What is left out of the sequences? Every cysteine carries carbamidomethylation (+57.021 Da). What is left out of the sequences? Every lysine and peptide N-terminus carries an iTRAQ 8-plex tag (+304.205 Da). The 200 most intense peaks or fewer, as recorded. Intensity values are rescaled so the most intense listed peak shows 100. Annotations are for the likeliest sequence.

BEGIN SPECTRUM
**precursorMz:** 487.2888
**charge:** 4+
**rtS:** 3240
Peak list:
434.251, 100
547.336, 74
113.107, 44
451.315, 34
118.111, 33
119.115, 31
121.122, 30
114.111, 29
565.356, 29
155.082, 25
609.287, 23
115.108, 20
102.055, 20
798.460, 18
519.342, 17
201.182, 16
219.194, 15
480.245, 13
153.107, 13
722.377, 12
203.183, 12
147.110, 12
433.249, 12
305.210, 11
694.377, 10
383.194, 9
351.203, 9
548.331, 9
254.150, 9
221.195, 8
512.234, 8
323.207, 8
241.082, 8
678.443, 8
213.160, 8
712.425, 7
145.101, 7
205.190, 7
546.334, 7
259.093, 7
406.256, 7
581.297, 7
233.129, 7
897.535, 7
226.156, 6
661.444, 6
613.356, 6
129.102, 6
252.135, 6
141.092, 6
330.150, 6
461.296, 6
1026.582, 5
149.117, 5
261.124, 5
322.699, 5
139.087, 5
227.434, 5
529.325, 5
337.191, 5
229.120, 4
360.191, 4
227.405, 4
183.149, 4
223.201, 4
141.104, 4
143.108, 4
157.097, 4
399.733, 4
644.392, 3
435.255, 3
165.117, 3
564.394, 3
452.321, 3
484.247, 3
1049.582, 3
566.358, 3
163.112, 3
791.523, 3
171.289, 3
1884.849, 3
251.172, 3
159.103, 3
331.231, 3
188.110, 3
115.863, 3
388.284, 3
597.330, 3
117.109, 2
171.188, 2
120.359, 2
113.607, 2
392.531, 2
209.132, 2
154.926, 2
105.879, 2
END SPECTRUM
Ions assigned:
451.315  y1
565.356  y2
678.443  y3
791.523  y4
434.251  b1
547.336  b2
644.392  b3
798.460  b5
897.535  b6
1026.582  b7
548.331  y2-NH3
529.325  b2-H2O
406.256  a1
519.342  a2
129.102  internal GV-CO
155.082  internal PG
157.097  internal GV
241.082  internal EE-H2O
254.150  internal PGV
259.093  internal EE
351.203  internal PPGV
480.245  internal PPGVE
512.234  internal PGVEE
609.287  internal PPGVEE
102.055  imm(E)
305.210  tag ion
113.107  reporter
114.111  reporter
115.108  reporter
117.109  reporter
118.111  reporter
119.115  reporter
121.122  reporter
435.255  b1 13C
452.321  y1 13C
566.358  y2 13C
First choice: ELPPGVEELLNK
Probability correct: 99%
Modified residues: only the fixed ones
Calculated mass: 1945.1346 Da
Intensity explained: 66%
Bond coverage: 10 of 11
Source protein: Major vault protein (MVP, A0A452DVK6)
Organism: Capra hircus
Order not fixed by the main ion series: P4-G5

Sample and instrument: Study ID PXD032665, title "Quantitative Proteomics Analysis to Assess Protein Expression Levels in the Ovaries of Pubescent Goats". The sample material stems from Capra hircus. Sample details: strain: Anhui white goat; material: ovary; itraq mix: prepubertal and pubertal ovaries. Enzymatic digestion was performed using trypsin. Analysis was carried out on Q Exactive HF.